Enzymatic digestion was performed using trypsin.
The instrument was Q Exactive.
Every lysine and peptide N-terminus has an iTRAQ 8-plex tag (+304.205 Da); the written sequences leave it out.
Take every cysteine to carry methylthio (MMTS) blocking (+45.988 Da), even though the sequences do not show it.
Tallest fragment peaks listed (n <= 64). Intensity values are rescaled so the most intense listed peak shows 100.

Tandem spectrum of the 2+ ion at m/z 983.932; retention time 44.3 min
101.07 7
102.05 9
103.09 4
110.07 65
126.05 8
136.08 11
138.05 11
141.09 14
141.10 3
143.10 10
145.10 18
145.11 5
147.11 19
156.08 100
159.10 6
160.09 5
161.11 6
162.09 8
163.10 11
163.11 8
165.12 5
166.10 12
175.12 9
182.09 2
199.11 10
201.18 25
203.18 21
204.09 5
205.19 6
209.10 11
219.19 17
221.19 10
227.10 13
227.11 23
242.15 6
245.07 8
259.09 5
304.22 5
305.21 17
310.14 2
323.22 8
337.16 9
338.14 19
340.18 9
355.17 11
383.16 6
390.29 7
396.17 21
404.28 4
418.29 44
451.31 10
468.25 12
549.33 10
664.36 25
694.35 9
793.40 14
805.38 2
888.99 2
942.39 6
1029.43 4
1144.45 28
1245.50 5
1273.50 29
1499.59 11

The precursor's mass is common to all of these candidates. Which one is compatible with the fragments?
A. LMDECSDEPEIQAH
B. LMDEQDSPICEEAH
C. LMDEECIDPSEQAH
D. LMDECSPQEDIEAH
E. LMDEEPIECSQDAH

A, peptide LMDECSDEPEIQAH.

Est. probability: 0.99
Labelled peaks:
ion	m/z
imm(Q)	101.07
imm(E)	102.05
imm(H)	110.07
y1	156.08
int EP-28	199.11
y2-18	209.10
int EP	227.10
y2	227.11
int IQ	242.15
int DE	245.07
y3-18	337.16
y3-17	338.14
int PEI	340.18
y3	355.17
a1	390.29
b1	418.29
y4	468.25
b2	549.33
b3	664.36
y6	694.35
b4	793.40
y7-18	805.38
b5	942.39
b6	1029.43
b7	1144.45
a8	1245.50
b8	1273.50
b10	1499.59